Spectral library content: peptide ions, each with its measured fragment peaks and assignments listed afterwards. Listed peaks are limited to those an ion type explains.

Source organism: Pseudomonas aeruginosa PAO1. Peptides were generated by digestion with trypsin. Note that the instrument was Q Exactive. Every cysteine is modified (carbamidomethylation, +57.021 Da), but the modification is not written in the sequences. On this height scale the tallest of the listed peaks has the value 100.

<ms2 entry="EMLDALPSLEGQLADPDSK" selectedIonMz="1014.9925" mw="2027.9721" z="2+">
<mzs>1356.6641 446.2237 560.2361 471.1887 300.1545 261.0904 429.1957 234.1445 930.4597 428.2158 356.1636 229.1176 360.1581 745.3726 542.2274 431.1958 233.0955 427.2182 185.0918 632.2850 374.1737 612.2992 243.1333 489.2023 1470.7400 484.2404 1060.4979 1469.7368 1059.4933 532.2429 673.3168 243.0791 187.0703 1338.6429 298.1739 185.1281 167.0812 217.1367 645.3273 245.1306</mzs>
<intensities>100.0 49.0 26.7 25.3 22.7 17.4 17.3 16.7 16.5 14.9 14.2 13.1 12.0 11.5 11.1 10.0 9.6 9.5 9.5 9.3 9.1 9.1 8.4 8.0 7.6 7.5 7.0 7.0 6.9 4.3 4.2 3.4 3.3 3.1 3.0 3.0 2.9 2.6 2.5 2.4</intensities>
<ion>"y13" "y4" "b5" "b4-H2O" "int(LDA)" "b2" "y4-NH3" "y2" "y9" "y4-H2O" "b3-H2O" "int(LD)" "int(MLD)" "y7" "b5-H2O" "int(MLDA)" "a2" "int(PSLE)" "int(PS)" "y6" "b3" "int(PSLEGQ)" "int(LE)" "b4" "y14 isotope" "int(PSLEG)" "y10 isotope" "y14" "y10" "a5" "b6" "b2-H2O" "int(DA)" "y13-H2O" "int(LPS)" "int(AL)" "int(PS-H2O)" "int(ML-CO)" "a6" "int(ML)"</ion>
</ms2>
Certainty: 0.99

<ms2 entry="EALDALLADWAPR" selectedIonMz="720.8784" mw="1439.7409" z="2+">
<mzs>828.4296 529.2869 715.3474 941.5159 300.1544 201.0863 1012.5560 411.1868 272.1708 644.3105 255.1449 482.2263 173.0915 296.1599 175.1186 500.2334 183.0752 343.2064 229.1172 429.1963 314.1701</mzs>
<intensities>100.0 98.4 64.4 51.4 40.5 39.7 39.0 36.2 35.9 29.7 26.5 24.8 14.6 13.8 12.8 12.7 11.6 11.1 10.6 10.3 6.8</intensities>
<ion>"y7" "y4" "y6" "y8" "int(ALD)" "b2" "y9" "b4-H2O" "y2" "y5" "y2-NH3" "b5-H2O" "a2" "b3-H2O" "y1" "b5" "b2-H2O" "y3" "int(LD)" "b4" "b3"</ion>
</ms2>
Certainty: 0.99